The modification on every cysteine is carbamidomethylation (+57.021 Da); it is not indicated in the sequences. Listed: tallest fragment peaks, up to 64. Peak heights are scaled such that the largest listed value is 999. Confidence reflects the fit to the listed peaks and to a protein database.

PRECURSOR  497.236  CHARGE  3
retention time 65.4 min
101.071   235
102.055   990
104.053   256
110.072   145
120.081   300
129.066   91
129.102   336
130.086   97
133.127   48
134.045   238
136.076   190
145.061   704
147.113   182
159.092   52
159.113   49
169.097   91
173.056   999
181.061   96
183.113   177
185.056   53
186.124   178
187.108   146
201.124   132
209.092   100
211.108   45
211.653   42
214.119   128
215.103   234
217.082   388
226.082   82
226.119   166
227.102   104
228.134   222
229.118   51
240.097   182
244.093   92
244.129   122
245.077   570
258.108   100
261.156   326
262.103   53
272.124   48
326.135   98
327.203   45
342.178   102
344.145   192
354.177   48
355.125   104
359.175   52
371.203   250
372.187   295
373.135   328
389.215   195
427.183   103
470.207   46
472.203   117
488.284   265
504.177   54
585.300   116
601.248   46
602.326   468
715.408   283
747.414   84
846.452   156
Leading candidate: [Carbamyl]-EVDEQMLNVQNK
Probability correct: 99%
PTMs: carbamylation on the N-terminus; Molecular formula: C60H100N18O24S; Calculated monoisotopic mass: 1488.6879 Da; Neutral mass: 1488.686 Da; Residues the ladder does not order: D3-Q5
Fragment assignments:
101.071   235 = imm Q
102.055   990 = imm E
104.053   256 = imm M
110.072   145 = ?
120.081   300 = ?
129.066   91 = ?
129.102   336 = y1-H2O
130.086   97 = y1-NH3
133.127   48 = ?
134.045   238 = ?
136.076   190 = ?
145.061   704 = a1
147.113   182 = y1
159.092   52 = ?
159.113   49 = ?
169.097   91 = ?
173.056   999 = b1
181.061   96 = ?
183.113   177 = ?
185.056   53 = ?
186.124   178 = ?
187.108   146 = ?
201.124   132 = ?
209.092   100 = ?
211.108   45 = ?
211.653   42 = ?
214.119   128 = ?
215.103   234 = ?
217.082   388 = ?
226.082   82 = ?
226.119   166 = ?
227.102   104 = ?
228.134   222 = ?
229.118   51 = ?
240.097   182 = ?
244.093   92 = ?
244.129   122 = a2
245.077   570 = ?
258.108   100 = ?
261.156   326 = y2
262.103   53 = ?
272.124   48 = b2
326.135   98 = int(VDE-H2O)
327.203   45 = int(LNV)
342.178   102 = int(NVQ)
344.145   192 = int(VDE)
354.177   48 = ?
355.125   104 = int(DEQ-H2O)
359.175   52 = int(MLN)
371.203   250 = y3-H2O
372.187   295 = y3-NH3
373.135   328 = int(DEQ)
389.215   195 = y3
427.183   103 = ?
470.207   46 = ?
472.203   117 = int(VDEQ)
488.284   265 = y4
504.177   54 = int(DEQM)
585.300   116 = y5-NH3
601.248   46 = ?
602.326   468 = y5
715.408   283 = y6
747.414   84 = ?
846.452   156 = y7

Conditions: Sample source (organism): Homo sapiens. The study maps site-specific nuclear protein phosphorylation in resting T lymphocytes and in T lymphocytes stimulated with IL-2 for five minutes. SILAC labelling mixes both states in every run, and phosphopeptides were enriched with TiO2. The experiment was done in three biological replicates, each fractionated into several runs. The sample: material: T lymphocyte nuclei; extract: TiO2 phosphopeptide enrichment; silac mix: resting vs IL-2 stimulated 5 min. For digestion, trypsin was used. Peptides were fragmented with HCD.